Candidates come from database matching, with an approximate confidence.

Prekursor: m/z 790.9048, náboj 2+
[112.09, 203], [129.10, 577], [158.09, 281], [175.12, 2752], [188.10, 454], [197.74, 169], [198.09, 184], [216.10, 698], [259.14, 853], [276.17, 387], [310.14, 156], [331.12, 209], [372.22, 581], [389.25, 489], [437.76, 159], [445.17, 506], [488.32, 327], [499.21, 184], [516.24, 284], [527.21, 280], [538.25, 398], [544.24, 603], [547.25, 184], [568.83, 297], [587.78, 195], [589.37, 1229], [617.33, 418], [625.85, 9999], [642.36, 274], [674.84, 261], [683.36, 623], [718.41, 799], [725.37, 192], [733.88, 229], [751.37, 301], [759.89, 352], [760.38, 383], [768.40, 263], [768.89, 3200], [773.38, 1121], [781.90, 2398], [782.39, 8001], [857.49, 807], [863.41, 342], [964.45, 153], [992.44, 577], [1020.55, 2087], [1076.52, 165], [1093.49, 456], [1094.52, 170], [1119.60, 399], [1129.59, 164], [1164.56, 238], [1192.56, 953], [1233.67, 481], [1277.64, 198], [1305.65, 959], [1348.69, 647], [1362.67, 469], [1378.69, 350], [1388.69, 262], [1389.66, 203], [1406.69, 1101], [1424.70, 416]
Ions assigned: 112.09 [imm R-NH3], 158.09 [y1-NH3], 175.12 [y1], 188.10 [a2], 198.09 [b2-H2O], 216.10 [b2], 259.14 [y2-NH3], 276.17 [y2], 331.12 [b3], 372.22 [y3-NH3], 389.25 [y3], 437.76 [y7²⁺], 445.17 [b4], 488.32 [y4], 516.24 [a5], 527.21 [b5-NH3], 538.25 [b9-H2O²⁺], 544.24 [b5], 547.25 [b9²⁺], 568.83 [y9²⁺], 587.78 [b10-H2O²⁺], 589.37 [y5], 617.33 [y10-NH3²⁺], 625.85 [y10²⁺], 674.84 [y11-NH3²⁺], 683.36 [y11²⁺], 718.41 [y6], 725.37 [y12-NH3²⁺], 733.88 [y12²⁺], 781.90 [precursor-H2O²⁺], 782.39 [precursor-NH3²⁺], 857.49 [y7-NH3], 863.41 [b7], 964.45 [a8], 992.44 [b8], 1020.55 [y8-NH3], 1093.49 [b9], 1164.56 [a10], 1192.56 [b10], 1233.67 [y10-NH3], 1277.64 [a11], 1305.65 [b11], 1348.69 [y11-NH3], 1378.69 [a12], 1388.69 [b12-H2O], 1389.66 [b12-NH3], 1406.69 [b12]
Assignment: NTDNVYRETVLTR
Estimated confidence: 99%
Runners-up: none in contention
Elemental formula: C66H109N21O24 | Theoretical neutral mass: 1579.7954 Da | Precursor mass error: -0.2 ppm | Share of listed intensity explained: 83% | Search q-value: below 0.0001 | Protein match: Acetolactate synthase small subunit (Amuc_0809, B2UQA7) | Protein positions: 79-91 | Taxon: Akkermansia muciniphila | Measured neutral mass: 1579.795 Da | Order not shown by the fragments: none

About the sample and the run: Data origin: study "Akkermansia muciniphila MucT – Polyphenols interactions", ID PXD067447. The specimen is from Akkermansia muciniphila ATCC BAA-835. The sample: strain: MucT (ATCC BAA-835); material: cells; medium: basal medium; treatment: vehicle control; time: 21 h. Protease: trypsin. The instrument was Orbitrap Exploris 480, and the fragmentation method was HCD.